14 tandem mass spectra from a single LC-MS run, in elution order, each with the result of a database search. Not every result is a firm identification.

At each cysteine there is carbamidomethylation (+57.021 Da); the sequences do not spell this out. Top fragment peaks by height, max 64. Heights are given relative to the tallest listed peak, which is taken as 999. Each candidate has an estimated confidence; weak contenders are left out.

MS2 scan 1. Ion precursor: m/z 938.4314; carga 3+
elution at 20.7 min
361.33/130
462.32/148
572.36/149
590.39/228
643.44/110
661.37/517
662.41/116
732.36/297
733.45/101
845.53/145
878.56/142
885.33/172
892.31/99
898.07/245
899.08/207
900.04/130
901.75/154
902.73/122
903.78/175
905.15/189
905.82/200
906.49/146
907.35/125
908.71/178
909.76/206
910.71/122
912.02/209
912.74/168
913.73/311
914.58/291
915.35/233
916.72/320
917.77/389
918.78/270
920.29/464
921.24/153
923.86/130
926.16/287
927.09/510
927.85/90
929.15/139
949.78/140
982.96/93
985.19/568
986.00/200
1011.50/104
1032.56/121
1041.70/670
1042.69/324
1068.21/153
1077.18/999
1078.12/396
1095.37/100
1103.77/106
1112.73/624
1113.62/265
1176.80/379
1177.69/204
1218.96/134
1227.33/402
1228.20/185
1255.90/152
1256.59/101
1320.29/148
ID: NVSVYDGGWYEWSSDPKNPVATGER
Chance of being right: 40%
Other candidates: none of these [60%]
Observed mass: 2812.272 Da
Labelled peaks: y3 = 361.33 | y4 = 462.32 | y17++ = 1011.50 | b21++ = 1176.80 | b22++ = 1227.33 | b23++ = 1255.90 | b24++ = 1320.29 | b6-NH3 = 661.37 | b6-NH3 isotope = 662.41

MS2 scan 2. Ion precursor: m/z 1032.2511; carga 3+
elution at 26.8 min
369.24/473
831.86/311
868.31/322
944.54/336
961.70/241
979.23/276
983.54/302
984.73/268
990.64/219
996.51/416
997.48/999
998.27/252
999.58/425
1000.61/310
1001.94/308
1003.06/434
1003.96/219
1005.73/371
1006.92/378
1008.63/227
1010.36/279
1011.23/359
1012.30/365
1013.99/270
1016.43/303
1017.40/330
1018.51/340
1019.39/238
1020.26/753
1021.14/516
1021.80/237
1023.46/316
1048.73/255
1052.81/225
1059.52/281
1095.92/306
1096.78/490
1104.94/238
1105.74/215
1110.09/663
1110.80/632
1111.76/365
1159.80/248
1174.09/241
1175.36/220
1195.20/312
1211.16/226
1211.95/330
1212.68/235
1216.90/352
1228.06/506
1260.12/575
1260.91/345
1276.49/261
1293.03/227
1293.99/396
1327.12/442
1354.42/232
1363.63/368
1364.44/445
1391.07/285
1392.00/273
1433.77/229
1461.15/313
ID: no reliable match
Observed mass: 3093.731 Da

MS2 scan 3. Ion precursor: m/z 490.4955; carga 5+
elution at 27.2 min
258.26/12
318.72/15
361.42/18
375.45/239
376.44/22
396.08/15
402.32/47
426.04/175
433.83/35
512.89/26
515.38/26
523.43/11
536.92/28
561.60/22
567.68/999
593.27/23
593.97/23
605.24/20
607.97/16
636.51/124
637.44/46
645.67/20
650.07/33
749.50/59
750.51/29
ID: VRPVALIPSSIPHEVPQILINR
Chance of being right: 90%
Other candidates: none
Formula: C112H190N32O29
Mass error: +1.4 ppm
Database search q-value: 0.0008
Observed mass: 2447.441 Da
Residues the ladder does not order: V1-A5, P8-I18, I20-R22
Labelled peaks: y3 = 402.32 | y4 = 515.38 | b5 = 523.43 | b6 = 636.51 | b7++ = 375.45 | b11++ or y15+++ = 567.68 | b6 isotope = 637.44

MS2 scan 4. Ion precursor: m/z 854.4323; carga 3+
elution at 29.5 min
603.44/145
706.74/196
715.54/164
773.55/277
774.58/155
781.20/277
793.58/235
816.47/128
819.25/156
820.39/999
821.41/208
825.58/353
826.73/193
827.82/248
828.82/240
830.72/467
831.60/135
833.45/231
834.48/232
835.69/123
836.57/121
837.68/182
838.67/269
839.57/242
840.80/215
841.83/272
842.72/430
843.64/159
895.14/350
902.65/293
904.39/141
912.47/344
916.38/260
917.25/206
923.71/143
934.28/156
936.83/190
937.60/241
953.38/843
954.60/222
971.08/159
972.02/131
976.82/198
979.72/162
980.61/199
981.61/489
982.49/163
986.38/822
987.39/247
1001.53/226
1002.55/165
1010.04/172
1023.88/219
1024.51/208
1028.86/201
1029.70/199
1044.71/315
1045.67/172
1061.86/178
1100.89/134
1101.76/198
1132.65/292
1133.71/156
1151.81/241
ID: ALEVADKANPDM[+15.9949]SAMVEGIELTLK
Chance of being right: 80%
Other candidates: ALEVADKANPDMSAM[+15.9949]VEGIELTLK [10%]
Observed mass: 2560.275 Da
Labelled peaks for the first candidate: y5 = 603.44 | y7 = 773.55 | y8 = 902.65 | y9 = 1001.53 | y10 = 1132.65 | y15++ = 825.58 | b9 = 912.47 | b14++ = 715.54 | b16++ = 830.72 | b17++ = 895.14 | b18++ = 923.71 | b20++ = 1044.71 | b22++ = 1151.81 | y7 isotope = 774.58 | y9 isotope = 1002.55 | y10 isotope = 1133.71

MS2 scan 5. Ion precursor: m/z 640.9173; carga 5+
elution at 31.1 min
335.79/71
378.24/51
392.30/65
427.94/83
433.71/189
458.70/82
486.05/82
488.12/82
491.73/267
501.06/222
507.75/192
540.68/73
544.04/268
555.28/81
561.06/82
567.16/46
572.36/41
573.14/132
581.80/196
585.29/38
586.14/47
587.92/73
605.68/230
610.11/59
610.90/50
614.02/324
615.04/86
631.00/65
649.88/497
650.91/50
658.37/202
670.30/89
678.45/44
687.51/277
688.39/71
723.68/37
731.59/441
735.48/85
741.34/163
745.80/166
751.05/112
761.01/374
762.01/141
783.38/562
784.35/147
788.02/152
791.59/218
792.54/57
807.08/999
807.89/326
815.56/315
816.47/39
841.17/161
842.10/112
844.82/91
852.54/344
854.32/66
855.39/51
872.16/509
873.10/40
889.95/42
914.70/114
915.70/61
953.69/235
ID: CPADEPLAIM[+15.9949]KPEIVFFGENLPEQFHR
Chance of being right: 90%
Other candidates: none
Formula: C145H218N36O42S2
Mass error: +0.9 ppm
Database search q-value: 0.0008
Observed mass: 3199.550 Da
Residues the ladder does not order: C1-E5, P6-L7, I9-I14, E19-R27
Labelled peaks: y9++ = 585.29 | y10++ = 614.02 | y11++ = 687.51 | y12++ = 761.01 | y20+++ = 807.08 | b5 = 573.14 | b7 = 783.38 | b8 = 854.32 | b14++ = 791.59 | b15++ = 841.17 | b16++ = 914.70 | b5-H2O = 555.28 | b6 or b12++ = 670.30 | b7 isotope = 784.35

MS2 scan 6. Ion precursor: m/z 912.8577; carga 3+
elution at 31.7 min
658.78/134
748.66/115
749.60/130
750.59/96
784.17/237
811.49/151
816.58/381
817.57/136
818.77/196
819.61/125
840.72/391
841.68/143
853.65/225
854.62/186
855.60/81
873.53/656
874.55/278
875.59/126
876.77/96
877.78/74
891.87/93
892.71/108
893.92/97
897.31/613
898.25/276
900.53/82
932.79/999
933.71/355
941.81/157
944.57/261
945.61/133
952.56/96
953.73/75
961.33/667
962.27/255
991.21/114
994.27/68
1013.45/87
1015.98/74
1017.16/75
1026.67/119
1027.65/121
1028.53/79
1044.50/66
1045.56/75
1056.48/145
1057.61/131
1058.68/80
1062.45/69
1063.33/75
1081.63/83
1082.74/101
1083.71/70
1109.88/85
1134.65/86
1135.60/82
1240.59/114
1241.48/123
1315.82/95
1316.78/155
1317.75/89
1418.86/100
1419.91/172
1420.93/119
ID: LGVEHLVALGHQQIALLAGPLSSVSAR
Chance of being right: 90%
Other candidates: none
Formula: C122H206N36O35
Mass error: +2.4 ppm
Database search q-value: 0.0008
Observed mass: 2735.551 Da
Residues the ladder does not order: L1-L6, V7-I14, P20-S22, S23-R27
Labelled peaks: y8 = 816.58 | y9 = 873.53 | y10 = 944.57 | y11 = 1057.61 | y21++ = 1044.50 | b14++ = 748.66 | b15++ = 784.17 | b16++ = 840.72 | b17++ = 897.31 | b18++ = 932.79 | b19++ = 961.33 | b22++ = 1109.88 | y8 isotope = 817.57 | y10 isotope = 945.61 | y11 isotope = 1058.68

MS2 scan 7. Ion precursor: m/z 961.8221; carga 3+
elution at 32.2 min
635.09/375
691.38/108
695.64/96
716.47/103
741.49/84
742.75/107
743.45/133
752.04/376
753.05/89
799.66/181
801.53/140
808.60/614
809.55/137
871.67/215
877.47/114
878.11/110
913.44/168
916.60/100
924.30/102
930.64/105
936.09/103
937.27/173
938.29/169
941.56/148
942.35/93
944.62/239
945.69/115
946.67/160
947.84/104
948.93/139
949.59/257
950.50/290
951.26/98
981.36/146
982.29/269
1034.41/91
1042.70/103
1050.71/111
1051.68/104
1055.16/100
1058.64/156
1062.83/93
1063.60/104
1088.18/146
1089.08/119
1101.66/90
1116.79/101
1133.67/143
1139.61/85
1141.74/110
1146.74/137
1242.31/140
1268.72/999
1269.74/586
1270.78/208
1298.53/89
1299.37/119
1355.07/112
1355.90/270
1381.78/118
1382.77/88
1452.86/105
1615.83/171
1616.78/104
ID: RNDLEISCDSQIALPIQEGEDVLIR
Chance of being right: 90%
Other candidates: none
Formula: C121H203N35O44S
Mass error: +0.0 ppm
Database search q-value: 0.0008
Observed mass: 2882.444 Da
Residues the ladder does not order: R1-I6, S7-C8, D9-I12, P15-I16, G19-V22, L23-R25
Labelled peaks: y7 = 801.53 | y8 = 930.64 | y9 = 1058.64 | y11 = 1268.72 | y11++ = 635.09 | y12 = 1381.78 | y12++ = 691.38 | y13 = 1452.86 | y17++ = 948.93 | b6 = 741.49 | b12++ = 716.47 | b13++ = 752.04 | b14 = 1615.83 | b14++ = 808.60 | b22++ = 1242.31 | b16++ or y8-NH3 = 913.44 | y11 isotope = 1269.74 | y12 isotope = 1382.77 | b14 isotope = 1616.78

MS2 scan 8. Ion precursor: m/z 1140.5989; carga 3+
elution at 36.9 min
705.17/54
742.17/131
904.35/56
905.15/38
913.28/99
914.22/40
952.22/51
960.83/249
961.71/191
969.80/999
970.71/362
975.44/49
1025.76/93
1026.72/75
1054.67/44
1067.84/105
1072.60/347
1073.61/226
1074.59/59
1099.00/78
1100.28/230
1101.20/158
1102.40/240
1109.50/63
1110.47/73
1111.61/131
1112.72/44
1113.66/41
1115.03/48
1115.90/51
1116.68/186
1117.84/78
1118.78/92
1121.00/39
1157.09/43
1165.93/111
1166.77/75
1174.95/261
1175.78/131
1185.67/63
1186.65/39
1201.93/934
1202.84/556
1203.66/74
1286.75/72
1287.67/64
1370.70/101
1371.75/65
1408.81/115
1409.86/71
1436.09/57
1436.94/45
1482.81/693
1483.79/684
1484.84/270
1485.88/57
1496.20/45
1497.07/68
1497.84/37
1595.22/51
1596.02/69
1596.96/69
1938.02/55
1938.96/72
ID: GAMPFRPLLESGNPGTAQIPVTLPTWDEVIGR
Chance of being right: 90%
Other candidates: none
Formula: C154H243N41O45S
Mass error: +1.2 ppm
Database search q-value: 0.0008
Observed mass: 3418.775 Da
Residues the ladder does not order: G1-N13, P14-Q18, P20-V21, T25-R32
Labelled peaks: y8 = 975.44 | y9 = 1072.60 | y10 = 1185.67 | y11 = 1286.75 | y13 = 1482.81 | y13++ = 742.17 | y14 = 1596.02 | y19++ = 1025.76 | b13 = 1370.70 | b18++ = 913.28 | b19 = 1938.02 | b19++ = 969.80 | b21++ = 1067.84 | b23++ = 1174.95 | b23-H2O++ = 1165.93 | y21-H2O++ or y21-NH3++ = 1102.40 | y9 isotope = 1073.61 | y10 isotope = 1186.65 | y11 isotope = 1287.67 | b13 isotope = 1371.75 | y13 isotope = 1483.79 | y14 isotope = 1596.96 | b19 isotope = 1938.96

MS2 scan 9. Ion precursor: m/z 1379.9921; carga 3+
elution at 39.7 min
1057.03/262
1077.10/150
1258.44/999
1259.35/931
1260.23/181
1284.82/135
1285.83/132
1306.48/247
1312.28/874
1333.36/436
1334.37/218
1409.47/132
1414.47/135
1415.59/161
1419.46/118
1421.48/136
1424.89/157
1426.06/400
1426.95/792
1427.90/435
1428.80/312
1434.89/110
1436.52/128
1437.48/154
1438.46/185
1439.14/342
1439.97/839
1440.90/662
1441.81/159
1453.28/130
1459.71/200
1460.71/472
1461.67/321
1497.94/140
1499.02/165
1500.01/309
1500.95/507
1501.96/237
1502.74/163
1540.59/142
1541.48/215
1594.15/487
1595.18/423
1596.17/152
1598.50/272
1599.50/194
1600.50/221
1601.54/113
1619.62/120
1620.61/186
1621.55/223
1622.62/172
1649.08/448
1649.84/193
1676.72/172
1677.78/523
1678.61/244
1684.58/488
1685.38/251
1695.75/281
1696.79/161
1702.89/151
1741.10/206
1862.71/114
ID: GFPIDQLATDSNYLEVCYILLNGEKPTQEQYDEFK
Chance of being right: 65%
Other candidates: none of these [35%]
Observed mass: 4136.954 Da
Labelled peaks: y23++ = 1439.97 | y25++ = 1540.59 | y27++ = 1649.08 | y28++ = 1684.58 | y29++ = 1741.10 | y31++ = 1862.71 | y33+++ = 1312.28 | y14-NH3 = 1695.75 | y26++ or y13 = 1598.50 | y14-NH3 isotope = 1696.79

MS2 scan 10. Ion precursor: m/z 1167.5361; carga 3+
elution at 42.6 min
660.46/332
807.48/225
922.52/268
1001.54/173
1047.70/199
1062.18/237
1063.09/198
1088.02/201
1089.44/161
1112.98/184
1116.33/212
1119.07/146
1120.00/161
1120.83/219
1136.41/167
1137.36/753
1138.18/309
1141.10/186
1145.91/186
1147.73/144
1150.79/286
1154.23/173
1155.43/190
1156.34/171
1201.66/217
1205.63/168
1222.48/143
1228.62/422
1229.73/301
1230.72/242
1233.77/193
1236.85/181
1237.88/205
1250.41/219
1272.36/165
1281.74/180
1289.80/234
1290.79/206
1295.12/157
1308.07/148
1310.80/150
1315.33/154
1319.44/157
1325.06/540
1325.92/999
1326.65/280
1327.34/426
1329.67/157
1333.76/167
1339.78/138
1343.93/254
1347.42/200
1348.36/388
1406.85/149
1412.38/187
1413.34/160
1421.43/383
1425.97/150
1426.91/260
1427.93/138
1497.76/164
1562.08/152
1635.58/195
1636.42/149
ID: GQEHALENYWPVM[+15.9949]GVEFSEDMLDFPALFGR
Chance of being right: 80%
Other candidates: GQEHALENYWPVMGVEFSEDM[+15.9949]LDFPALFGR [10%]
Observed mass: 3499.586 Da
Labelled peaks for the first candidate: y6 = 660.46 | y7 = 807.48 | y8 = 922.52 | y11 = 1281.74 | y13 = 1497.76 | y20++ = 1137.36 | b10 = 1228.62 | b21++ = 1233.77 | b24++ = 1421.43 | b27++ = 1562.08 | b28++ = 1635.58 | b10 isotope = 1229.73

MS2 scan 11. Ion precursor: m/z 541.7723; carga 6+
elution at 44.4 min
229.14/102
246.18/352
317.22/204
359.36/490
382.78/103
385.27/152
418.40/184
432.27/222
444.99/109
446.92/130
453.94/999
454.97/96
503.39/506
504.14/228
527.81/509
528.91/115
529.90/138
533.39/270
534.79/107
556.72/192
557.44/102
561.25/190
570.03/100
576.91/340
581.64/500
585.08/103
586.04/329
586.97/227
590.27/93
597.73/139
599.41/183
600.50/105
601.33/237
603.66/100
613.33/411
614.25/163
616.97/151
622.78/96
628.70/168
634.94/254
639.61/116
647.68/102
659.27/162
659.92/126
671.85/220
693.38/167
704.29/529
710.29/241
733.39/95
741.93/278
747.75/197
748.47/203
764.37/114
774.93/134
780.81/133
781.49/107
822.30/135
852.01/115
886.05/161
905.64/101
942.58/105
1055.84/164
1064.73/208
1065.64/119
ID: RVEIDPSLLEDDKEMLEDLVAAAFNDAAR
Chance of being right: 99%
Other candidates: none
Formula: C139H225N37O50S
Mass error: -0.6 ppm
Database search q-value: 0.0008
Observed mass: 3244.590 Da
Residues the ladder does not order: R1-E3, I4-D5, P6-E10, D11-M15, E17-D18, F24-N25, A28-R29
Labelled peaks: y2 = 246.18 | y3 = 317.22 | y4 = 432.27 | y6 = 693.38 | y7 = 764.37 | y7++ = 382.78 | y8++ = 418.40 | y9++ = 453.94 | y10++ = 503.39 | b3 = 385.27 | b5 = 613.33 | b10++ = 576.91 | b15++ = 886.05 | b16++ = 942.58 | b18++ = 1064.73 | y2-NH3 = 229.14 | b6 or b18+++ = 710.29 | b5 isotope = 614.25

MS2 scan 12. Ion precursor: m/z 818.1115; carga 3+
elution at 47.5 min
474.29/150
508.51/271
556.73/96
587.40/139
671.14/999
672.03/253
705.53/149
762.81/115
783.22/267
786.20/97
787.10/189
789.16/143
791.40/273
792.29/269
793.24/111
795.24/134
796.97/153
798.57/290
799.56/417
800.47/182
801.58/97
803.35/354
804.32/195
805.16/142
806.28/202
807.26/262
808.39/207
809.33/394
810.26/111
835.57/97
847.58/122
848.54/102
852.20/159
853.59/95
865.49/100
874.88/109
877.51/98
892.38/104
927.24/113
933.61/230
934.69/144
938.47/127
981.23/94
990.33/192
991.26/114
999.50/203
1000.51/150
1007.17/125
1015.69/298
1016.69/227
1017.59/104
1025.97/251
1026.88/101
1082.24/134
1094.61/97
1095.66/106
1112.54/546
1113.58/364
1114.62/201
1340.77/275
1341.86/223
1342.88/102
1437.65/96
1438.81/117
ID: TLDYVLM[+15.9949]FIPVEPAFLLALDR
Chance of being right: 90%
Other candidates: none
Formula: C117H182N24O31S
Mass error: +0.1 ppm
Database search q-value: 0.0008
Observed mass: 2451.313 Da
Residues the ladder does not order: T1-L6, M7-F8, P10-E12, P13-A14, F15-L16, A18-L19, D20-R21
Labelled peaks: y4 = 474.29 | y5 = 587.40 | y7 = 847.58 | y9 = 1015.69 | y9++ = 508.51 | y12 = 1340.77 | y12++ = 671.14 | y15++ = 874.88 | b6 = 705.53 | b8 = 999.50 | b9 = 1112.54 | b12 = 1437.65 | b14++ = 803.35 | b16++ = 933.61 | b17++ = 990.33 | b19++ = 1082.24 | b9-H2O = 1094.61 | b8 isotope = 1000.51 | y9 isotope = 1016.69 | b9 isotope = 1113.58 | y12 isotope = 1341.86

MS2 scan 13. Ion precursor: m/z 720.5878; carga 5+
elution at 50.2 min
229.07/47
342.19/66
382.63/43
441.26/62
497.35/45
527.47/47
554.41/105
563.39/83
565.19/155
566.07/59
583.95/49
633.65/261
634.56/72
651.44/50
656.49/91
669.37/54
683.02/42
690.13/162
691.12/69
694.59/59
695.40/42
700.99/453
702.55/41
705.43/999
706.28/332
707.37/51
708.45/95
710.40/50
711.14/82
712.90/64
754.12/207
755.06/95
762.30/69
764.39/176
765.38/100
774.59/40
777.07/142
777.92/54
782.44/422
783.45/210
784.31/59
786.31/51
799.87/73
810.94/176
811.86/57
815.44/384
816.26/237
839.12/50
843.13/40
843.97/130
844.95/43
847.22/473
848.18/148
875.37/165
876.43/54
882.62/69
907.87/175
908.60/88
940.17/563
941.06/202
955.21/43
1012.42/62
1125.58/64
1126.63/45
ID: DLLPETIPPPELDDM[+15.9949]TLWQIVINILSEPPKR
Chance of being right: 98%
Other candidates: none
Formula: C164H264N38O50S
Mass error: +0.6 ppm
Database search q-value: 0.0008
Observed mass: 3597.903 Da
Residues the ladder does not order: D1-L2, P4-T6, P10-W18, N23-E27, P28-R31
Labelled peaks: y4 = 497.35 | y9++ = 527.47 | y10++ = 583.95 | y11++ = 633.65 | y12++ = 690.13 | y13++ = 754.12 | y22+++ = 875.37 | y23+++ = 907.87 | y24+++ = 940.17 | b2 = 229.07 | b3 = 342.19 | b6 = 669.37 | b7 = 782.44 | b7-H2O = 764.39 | b15++ or y14++ = 847.22 | b7-H2O isotope = 765.38 | b7 isotope = 783.45

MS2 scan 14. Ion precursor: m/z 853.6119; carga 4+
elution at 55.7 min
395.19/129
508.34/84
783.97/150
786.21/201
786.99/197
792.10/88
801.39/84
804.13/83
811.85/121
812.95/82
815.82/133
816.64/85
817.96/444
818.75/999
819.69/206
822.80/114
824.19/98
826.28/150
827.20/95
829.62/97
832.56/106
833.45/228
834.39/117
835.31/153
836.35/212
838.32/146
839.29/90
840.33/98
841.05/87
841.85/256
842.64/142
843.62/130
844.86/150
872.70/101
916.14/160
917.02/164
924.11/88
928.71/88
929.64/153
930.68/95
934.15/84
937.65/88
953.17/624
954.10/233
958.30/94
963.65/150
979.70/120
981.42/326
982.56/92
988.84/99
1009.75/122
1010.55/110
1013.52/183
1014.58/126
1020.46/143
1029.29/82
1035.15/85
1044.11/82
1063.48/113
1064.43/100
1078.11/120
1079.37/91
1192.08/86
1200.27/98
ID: EPPLADNLYDEDDDDEGEEEEEAAAAAIGYR
Chance of being right: 60%
Other candidates: none of these [40%]
Observed mass: 3410.418 Da
Labelled peaks: y3 = 395.19 | y19++ = 1020.46 | y20++ = 1078.11 | y22++ = 1200.27 | b9 = 1013.52 | b16++ = 924.11 | b8-NH3 = 833.45 | y4 or b5 = 508.34 | b8-NH3 isotope = 834.39 | b9 isotope = 1014.58

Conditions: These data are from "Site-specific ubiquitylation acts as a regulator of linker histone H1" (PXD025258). The study makes linker histone H1.2 carrying ubiquitin at defined lysines (K17, K64, K206) by click chemistry. It maps the ubiquitin-dependent interactome in HEK 293T lysate by affinity purification-MS and checks the products by intact-mass and peptide MS. The one deposited run is an intact-mass measurement on a micrOTOF II. Proteolysis: trypsin. Fragmentation was carried out by CID. Fragment m/z values are accurate only to about 0.5.